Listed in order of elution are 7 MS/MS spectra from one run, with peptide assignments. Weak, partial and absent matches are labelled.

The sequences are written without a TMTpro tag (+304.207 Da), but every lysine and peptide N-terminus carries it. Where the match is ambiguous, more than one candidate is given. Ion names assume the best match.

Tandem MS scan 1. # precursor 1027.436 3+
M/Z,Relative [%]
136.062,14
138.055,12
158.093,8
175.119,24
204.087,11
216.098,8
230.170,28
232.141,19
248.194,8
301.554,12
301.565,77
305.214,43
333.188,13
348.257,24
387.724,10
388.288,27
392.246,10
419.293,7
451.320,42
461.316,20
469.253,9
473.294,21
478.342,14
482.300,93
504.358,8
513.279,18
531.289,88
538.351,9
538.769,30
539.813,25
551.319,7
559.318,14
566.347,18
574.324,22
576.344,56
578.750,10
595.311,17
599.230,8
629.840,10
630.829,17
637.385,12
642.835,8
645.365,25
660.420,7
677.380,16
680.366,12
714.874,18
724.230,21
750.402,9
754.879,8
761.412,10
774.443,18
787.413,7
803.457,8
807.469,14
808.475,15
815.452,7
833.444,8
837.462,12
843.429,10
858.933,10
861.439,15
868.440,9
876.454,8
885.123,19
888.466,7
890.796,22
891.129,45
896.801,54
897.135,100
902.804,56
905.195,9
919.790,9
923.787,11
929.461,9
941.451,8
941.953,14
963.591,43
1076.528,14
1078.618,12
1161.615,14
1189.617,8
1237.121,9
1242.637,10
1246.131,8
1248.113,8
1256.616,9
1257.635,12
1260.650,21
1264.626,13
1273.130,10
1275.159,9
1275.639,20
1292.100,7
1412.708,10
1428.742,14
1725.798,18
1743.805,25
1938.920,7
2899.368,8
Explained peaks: {"y1": 175.12, "y2": 232.14, "y3": 333.19, "y5": 531.29, "y6": 963.59, "y6^2": 482.30, "y7": 1078.62, "y7^2": 539.81, "b1": 461.32, "b2": 576.34, "b4": 750.40, "y1-NH3": 158.09, "y5-H2O": 513.28, "y6-H2O^2": 473.29, "y8-H3PO4^2": 574.32, "b2-NH3": 559.32, "b3-H2O": 645.37, "b5-H2O": 861.44, "b7-H3PO4": 1076.53, "b7-H3PO4^2": 538.77, "b7-H2O^2": 578.75, "b8-H3PO4": 1189.62, "b8-H3PO4^2": 595.31, "b9-H3PO4": 1260.65, "b9-H3PO4^2": 630.83, "cleaved tag": 305.21}
Call: RDSSES(ph)QLAS(ph)T(ph)ES(ph)DKPTTGR - 0.50; alternatively RDS(ph)SESQLAS(ph)T(ph)ES(ph)DKPTTGR - 0.25; alternatively RDSS(ph)ESQLAS(ph)T(ph)ES(ph)DKPTTGR - 0.15
These differ only in where the modification sits.

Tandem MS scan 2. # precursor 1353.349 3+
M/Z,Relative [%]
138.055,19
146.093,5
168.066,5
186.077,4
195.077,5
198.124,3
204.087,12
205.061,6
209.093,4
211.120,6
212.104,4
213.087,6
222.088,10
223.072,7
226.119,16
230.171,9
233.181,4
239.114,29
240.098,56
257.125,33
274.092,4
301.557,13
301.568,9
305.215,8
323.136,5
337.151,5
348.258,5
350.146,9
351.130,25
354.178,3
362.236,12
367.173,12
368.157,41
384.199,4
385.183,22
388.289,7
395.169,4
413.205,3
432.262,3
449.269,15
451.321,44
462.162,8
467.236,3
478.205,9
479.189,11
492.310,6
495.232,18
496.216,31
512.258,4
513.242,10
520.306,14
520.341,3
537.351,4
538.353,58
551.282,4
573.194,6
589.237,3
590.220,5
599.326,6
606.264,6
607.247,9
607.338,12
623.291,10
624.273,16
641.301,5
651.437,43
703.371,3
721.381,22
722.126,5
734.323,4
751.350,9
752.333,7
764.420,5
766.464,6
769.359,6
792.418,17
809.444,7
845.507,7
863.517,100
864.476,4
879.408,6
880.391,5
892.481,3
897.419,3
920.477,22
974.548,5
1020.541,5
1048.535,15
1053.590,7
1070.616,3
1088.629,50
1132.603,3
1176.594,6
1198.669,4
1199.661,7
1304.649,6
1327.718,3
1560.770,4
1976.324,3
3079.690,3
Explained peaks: {"y1": 451.32, "y2": 538.35, "y3": 651.44, "y4": 766.46, "y5": 863.52, "y5^2": 432.26, "y7": 1088.63, "b1": 362.24, "b2": 449.27, "b3": 520.31, "b4": 607.34, "b5": 721.38, "b6": 792.42, "b7": 920.48, "b8": 1048.54, "b9": 1176.59, "b10": 1304.65, "b12": 1560.77, "y2-H2O": 520.34, "y5-H2O": 845.51, "y6-NH3": 974.55, "y7-H2O": 1070.62, "y8-H2O": 1198.67, "y8-NH3": 1199.66, "y9-NH3": 1327.72, "b5-H2O": 703.37, "a3": 492.31, "a6": 764.42, "a7": 892.48, "a8": 1020.54, "internal-QP-CO": 198.12, "internal-PD": 213.09, "internal-QP": 226.12, "internal-QQ": 257.13, "internal-QQP": 354.18, "internal-QQQ": 385.18, "internal-PDLS": 413.21, "internal-QQQQ": 513.24, "internal-PQPDL": 551.28, "cleaved tag": 305.22}
Call: GSASNAQQQQQQQQQQQQQQQQQPQPDLSK as its M+1 isotope - 0.45; alternatively GSASNAQQQQQQQQQQQQQQ(deam)QQQPQPDLSK - 0.05; alternatively GSASNAQQQQQQQQQQQQQ(deam)QQQQPQPDLSK - 0.05; alternatively GSASNAQQQQQQQQQQQQ(deam)QQQQQPQPDLSK - 0.05
Either deamidation, or the instrument picked a heavier isotope.

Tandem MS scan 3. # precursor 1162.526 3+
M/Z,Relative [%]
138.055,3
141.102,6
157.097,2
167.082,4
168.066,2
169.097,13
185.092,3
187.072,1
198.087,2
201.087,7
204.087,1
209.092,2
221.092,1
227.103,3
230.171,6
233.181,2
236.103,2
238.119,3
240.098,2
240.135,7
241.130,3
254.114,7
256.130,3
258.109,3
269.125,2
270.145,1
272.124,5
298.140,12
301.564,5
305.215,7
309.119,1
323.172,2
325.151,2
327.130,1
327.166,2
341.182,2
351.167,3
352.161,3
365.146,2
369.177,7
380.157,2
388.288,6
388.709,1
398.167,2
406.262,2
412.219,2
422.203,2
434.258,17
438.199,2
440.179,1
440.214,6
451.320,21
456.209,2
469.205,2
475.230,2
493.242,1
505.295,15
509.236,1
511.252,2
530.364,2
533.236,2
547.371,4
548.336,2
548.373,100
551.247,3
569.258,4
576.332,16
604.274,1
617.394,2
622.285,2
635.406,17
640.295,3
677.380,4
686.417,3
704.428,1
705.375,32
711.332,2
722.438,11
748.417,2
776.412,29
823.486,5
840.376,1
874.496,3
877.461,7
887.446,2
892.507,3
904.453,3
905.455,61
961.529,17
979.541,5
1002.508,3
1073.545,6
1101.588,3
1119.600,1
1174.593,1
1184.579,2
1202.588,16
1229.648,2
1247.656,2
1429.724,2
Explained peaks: {"y1": 451.32, "y2": 548.37, "y3": 635.41, "y4": 722.44, "y5": 823.49, "b1": 434.26, "b2": 505.30, "b3": 576.33, "b4": 705.38, "b5": 776.41, "b6": 905.46, "b7": 1002.51, "b8": 1073.55, "b9": 1202.59, "y2-H2O": 530.36, "y3-H2O": 617.39, "y4-H2O": 704.43, "y6-H3PO4": 892.51, "y7-H3PO4": 979.54, "b6-H2O": 887.45, "b9-H2O": 1184.58, "a1": 406.26, "a3": 548.34, "a4": 677.38, "a5": 748.42, "a6": 877.46, "a9": 1174.59, "internal-PA-CO": 141.10, "internal-PS-CO": 157.10, "internal-PS-H2O": 167.08, "internal-PA": 169.10, "internal-PS": 185.09, "internal-EG": 187.07, "internal-AE": 201.09, "internal-EP-H2O": 209.09, "internal-EP": 227.10, "internal-AEG-H2O": 240.10, "internal-PAA": 240.14, "internal-AAE-H2O": 254.11, "internal-AEG": 258.11, "internal-AAE": 272.12, "internal-AEP": 298.14, "internal-AEPA": 369.18, "internal-PAAEA": 440.21, "internal-PAAEAE": 569.26, "cleaved tag": 305.22}
Call: EAAEAEPAEPSS(ph)PAAEAEGASASS(ph)TSSPK as its M+1 isotope - 0.40; alternatively EAAEAEPAEPSS(ph)PAAEAEGASAS(ph)STSSPK as its M+1 isotope - 0.15; alternatively EAAEAEPAEPSSPAAEAEGAS(ph)ASS(ph)TSSPK as its M+1 isotope - 0.15; alternatively EAAEAEPAEPS(ph)SPAAEAEGASASS(ph)TSSPK as its M+1 isotope - 0.10
These differ only in where the modification sits.

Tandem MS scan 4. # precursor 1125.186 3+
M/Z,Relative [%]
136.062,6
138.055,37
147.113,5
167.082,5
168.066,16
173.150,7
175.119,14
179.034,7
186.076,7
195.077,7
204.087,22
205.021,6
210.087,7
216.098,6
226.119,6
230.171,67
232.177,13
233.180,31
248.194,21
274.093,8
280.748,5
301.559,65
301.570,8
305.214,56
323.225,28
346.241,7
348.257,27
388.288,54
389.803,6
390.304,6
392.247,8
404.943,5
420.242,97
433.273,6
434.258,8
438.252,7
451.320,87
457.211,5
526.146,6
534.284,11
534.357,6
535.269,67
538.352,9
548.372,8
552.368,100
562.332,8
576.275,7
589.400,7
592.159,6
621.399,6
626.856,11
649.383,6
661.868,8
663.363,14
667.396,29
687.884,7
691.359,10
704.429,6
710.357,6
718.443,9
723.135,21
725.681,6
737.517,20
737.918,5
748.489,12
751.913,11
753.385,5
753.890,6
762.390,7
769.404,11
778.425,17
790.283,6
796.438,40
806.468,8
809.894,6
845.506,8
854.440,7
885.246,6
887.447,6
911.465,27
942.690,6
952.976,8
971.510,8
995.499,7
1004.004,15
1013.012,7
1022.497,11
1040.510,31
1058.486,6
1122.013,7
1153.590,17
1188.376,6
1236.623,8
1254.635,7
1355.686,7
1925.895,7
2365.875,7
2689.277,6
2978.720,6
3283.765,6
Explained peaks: {"y1": 451.32, "y2": 552.37, "y3": 667.40, "y4": 796.44, "y5": 911.47, "y6": 1040.51, "y7": 1153.59, "y8": 1254.64, "y9": 1355.69, "b1": 420.24, "b2": 535.27, "b4": 691.36, "b5^2": 562.33, "b6^2": 626.86, "b7^2": 710.36, "y2-H2O": 534.36, "y3-H2O": 649.38, "y4-H2O": 778.43, "y6-H2O": 1022.50, "y8-H2O": 1236.62, "b9-H3PO4^2": 769.40, "a1": 392.25, "a4": 663.36, "internal-GVK": 589.40, "internal-DGVK": 704.43, "internal-GVKE": 718.44, "cleaved tag": 305.21}
Call: N(deam)DGVKES(ph)SES(ph)TNTTIEDEDTK as its M+1 isotope - 0.90
Bond coverage: 15 of 20; Order not shown by the fragments: G3-V4, S8-N12

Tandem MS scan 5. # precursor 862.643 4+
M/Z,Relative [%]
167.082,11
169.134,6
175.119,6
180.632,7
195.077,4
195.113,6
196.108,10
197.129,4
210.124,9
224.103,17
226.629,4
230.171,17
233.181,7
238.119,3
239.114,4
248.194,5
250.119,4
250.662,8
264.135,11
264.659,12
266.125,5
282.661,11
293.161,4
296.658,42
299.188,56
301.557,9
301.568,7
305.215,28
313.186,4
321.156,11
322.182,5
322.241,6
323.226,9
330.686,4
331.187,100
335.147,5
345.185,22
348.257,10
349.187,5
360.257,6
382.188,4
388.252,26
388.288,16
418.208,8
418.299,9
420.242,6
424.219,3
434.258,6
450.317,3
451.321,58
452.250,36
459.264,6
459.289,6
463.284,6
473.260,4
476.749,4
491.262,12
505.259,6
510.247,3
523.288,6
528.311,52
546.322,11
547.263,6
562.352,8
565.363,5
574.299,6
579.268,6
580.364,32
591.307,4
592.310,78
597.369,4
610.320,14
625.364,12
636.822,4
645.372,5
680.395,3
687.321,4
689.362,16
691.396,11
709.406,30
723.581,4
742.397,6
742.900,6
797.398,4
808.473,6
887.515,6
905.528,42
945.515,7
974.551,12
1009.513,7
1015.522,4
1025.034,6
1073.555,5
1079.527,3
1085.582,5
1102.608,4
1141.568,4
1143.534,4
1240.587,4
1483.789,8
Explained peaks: {"y1": 451.32, "y2": 580.36, "y3": 709.41, "y4": 808.47, "y5": 905.53, "b1": 452.25, "b2": 523.29, "y2-H2O": 562.35, "y3-H2O": 691.40, "y5-H2O": 887.52, "y6-H3PO4": 974.55, "y7-H3PO4": 1102.61, "y10-H3PO4": 1483.79, "y10-H3PO4^2": 742.40, "b2-CH4SO": 459.29, "b3-H3PO4": 592.31, "b4-H3PO4": 689.36, "internal-PFH": 382.19, "internal-PPSAA": 424.22, "internal-PFHQ": 510.25, "cleaved tag": 305.22, "y10-H3PO4^2+i": 742.90}
Call: M(ox)AS(ph)PPPSGPPSAAHT(ph)PFHQS(ph)PVEEK - 0.65; alternatively M(ox)AS(ph)PPPS(ph)GPPSAAHTPFHQS(ph)PVEEK - 0.10; alternatively M(ox)AS(ph)PPPSGPPS(ph)AAHTPFHQS(ph)PVEEK - 0.10; alternatively M(ox)ASPPPS(ph)GPPSAAHT(ph)PFHQS(ph)PVEEK - 0.05
These differ only in where the modification sits.

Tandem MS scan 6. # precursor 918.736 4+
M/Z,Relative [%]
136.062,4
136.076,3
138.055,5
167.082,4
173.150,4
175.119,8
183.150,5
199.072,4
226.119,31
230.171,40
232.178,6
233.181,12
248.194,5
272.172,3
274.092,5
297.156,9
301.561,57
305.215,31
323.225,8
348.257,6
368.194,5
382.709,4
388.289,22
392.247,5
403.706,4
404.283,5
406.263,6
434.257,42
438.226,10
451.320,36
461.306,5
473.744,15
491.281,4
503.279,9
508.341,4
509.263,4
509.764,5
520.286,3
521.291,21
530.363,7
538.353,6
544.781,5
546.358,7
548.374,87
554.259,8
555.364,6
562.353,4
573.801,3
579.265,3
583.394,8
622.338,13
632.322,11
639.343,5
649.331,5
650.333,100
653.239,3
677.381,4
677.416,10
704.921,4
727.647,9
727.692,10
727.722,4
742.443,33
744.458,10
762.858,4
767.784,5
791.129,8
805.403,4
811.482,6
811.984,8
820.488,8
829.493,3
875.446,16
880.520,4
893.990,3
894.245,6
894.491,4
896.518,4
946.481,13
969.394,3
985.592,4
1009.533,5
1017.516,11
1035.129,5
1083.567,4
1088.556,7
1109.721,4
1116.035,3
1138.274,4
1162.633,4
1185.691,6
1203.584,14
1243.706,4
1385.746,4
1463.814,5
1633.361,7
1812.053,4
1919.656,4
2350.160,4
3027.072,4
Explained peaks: {"y1": 451.32, "y2": 548.37, "y4": 1109.72, "y4^2": 555.36, "b1": 434.26, "b2": 521.29, "b3": 650.33, "b5": 875.45, "b6": 946.48, "b7": 1017.52, "b8": 1088.56, "b9": 1203.58, "y2-H2O": 530.36, "y4-H2O^2": 546.36, "y7-H3PO4^2": 704.92, "y9-H3PO4^2": 985.59, "y10-H3PO4^2": 1035.13, "y13-H3PO4^2": 1185.69, "b2-H2O": 503.28, "b3-H2O": 632.32, "b14-H2O^2": 1009.53, "a1": 406.26, "a3": 622.34, "parent-H3PO4^4": 893.99, "internal-PQ": 226.12, "internal-PQA": 297.16, "internal-PQAA": 368.19, "internal-PQAAAD": 554.26, "internal-KE": 562.35, "cleaved tag": 305.22, "parent-H3PO4^4+i": 894.25, "parent-H3PO4^4+2i": 894.49}
Call: ESEPQAAADATEVKES(ph)TEEKPK as its M+1 isotope - 0.60; alternatively ESEPQAAADATEVKEST(ph)EEKPK as its M+1 isotope - 0.35
These differ only in where the modification sits.

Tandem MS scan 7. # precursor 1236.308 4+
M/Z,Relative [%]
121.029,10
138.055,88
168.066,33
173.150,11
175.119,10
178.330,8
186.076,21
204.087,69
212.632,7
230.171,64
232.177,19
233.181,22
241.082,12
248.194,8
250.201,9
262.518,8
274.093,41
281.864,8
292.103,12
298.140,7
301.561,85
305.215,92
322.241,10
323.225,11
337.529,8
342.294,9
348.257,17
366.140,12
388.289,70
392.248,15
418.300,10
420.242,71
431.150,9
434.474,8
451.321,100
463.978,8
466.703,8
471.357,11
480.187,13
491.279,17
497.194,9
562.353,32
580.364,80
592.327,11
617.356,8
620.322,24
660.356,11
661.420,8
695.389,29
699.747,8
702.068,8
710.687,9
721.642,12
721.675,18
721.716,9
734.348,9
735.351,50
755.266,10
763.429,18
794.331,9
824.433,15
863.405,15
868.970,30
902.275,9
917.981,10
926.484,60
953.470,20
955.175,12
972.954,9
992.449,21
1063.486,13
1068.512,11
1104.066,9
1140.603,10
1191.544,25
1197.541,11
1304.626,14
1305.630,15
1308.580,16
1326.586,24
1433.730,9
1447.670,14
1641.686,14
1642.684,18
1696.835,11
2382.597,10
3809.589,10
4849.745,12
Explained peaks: {"y1": 451.32, "y2": 580.36, "y3": 695.39, "y4": 824.43, "y5": 953.47, "y6": 1068.51, "y7": 1197.54, "y8": 1326.59, "y11": 1641.69, "b1": 420.24, "b2": 491.28, "b3": 620.32, "b4": 735.35, "b5": 863.41, "b6": 992.45, "b7": 1063.49, "b8": 1191.54, "b9": 1304.63, "b10^2": 868.97, "b11^2": 926.48, "y2-H2O": 562.35, "y8-H2O": 1308.58, "a1": 392.25, "a3": 592.33, "internal-LKN(deam)": 661.42, "cleaved tag": 305.22, "b9+i": 1305.63, "y11+i": 1642.68}
Call: DAEDQEAQLKN(deam)GS(ph)LDS(ph)PGKQDAEDEEDEEDEK as its M+1 isotope - 0.90
Bond coverage: 20 of 31; Order not shown by the fragments: G12-D21, A22-D24

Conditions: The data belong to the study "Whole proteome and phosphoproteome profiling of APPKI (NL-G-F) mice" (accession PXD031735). The sample was sourced from Mus musculus. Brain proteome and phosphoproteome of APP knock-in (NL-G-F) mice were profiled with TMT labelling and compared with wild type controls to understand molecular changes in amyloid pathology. Recorded for this sample: material: brain. Protease for the digest: trypsin. Acquisition: HCD on Q Exactive HF.